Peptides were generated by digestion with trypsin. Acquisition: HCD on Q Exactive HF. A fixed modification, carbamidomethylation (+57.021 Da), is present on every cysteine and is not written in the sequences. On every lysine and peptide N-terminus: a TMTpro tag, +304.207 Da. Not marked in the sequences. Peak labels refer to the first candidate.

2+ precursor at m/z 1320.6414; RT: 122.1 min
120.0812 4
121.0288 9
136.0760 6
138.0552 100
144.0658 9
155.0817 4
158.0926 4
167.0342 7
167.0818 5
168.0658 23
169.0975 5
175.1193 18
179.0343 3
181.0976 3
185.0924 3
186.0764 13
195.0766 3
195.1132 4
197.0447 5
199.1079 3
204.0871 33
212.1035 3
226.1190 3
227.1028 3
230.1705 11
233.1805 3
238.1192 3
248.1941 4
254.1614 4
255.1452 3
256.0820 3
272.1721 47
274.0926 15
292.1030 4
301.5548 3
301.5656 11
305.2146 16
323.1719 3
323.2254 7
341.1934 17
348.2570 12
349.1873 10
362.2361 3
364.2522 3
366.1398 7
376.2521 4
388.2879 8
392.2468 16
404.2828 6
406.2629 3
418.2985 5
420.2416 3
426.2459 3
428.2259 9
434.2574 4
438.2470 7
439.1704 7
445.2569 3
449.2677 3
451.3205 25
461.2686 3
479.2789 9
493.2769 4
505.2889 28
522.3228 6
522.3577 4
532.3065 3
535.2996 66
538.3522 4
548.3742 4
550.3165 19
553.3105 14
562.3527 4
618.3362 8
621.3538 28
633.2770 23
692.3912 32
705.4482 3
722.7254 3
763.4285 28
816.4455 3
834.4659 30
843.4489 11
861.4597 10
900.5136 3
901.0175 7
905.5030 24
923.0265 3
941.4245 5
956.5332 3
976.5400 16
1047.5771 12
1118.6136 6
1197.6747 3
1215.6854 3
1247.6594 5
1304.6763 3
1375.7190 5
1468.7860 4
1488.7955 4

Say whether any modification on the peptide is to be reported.
Yes: phosphorylation on T19 and phosphorylation on S22.

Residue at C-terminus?
R, that is, arginine.

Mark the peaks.
y5-H3PO4 535.2996; y2 272.1721; b5 692.3912; b7 834.4659; b6 763.4285; b4 621.3538; b8 905.5030; y5 633.2770; b3 550.3165; y1 175.1193; y3-H3PO4 341.1934; b1 392.2468; b9 976.5400; whole tag 305.2146; b10 1047.5771; b2 479.2789; y4-H3PO4 438.2470; y3 439.1704; b11 1118.6136; a3 522.3228; b14 1375.7190; b12 1247.6594; y8-H3PO4 941.4245; int. PP 195.1132; b15 1488.7955; y1-NH3 158.0926; y2-H2O 254.1614; b2-H2O 461.2686; int. PQ 226.1190; a1 364.2522; b13 1304.6763; b3-H2O 532.3065; y2-NH3 255.1452

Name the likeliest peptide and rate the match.
SSAAAAAAAAAEGALLPQT[+79.9663]PPS[+79.9663]PR, 99%

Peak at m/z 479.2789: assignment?
m/z 479.2789 = b2; the first 2 residues (SS), charge 1+.

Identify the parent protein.
Ras-specific guanine nucleotide-releasing factor RalGPS2 (Ralgps2, Q9ERD6), residues 315 to 338.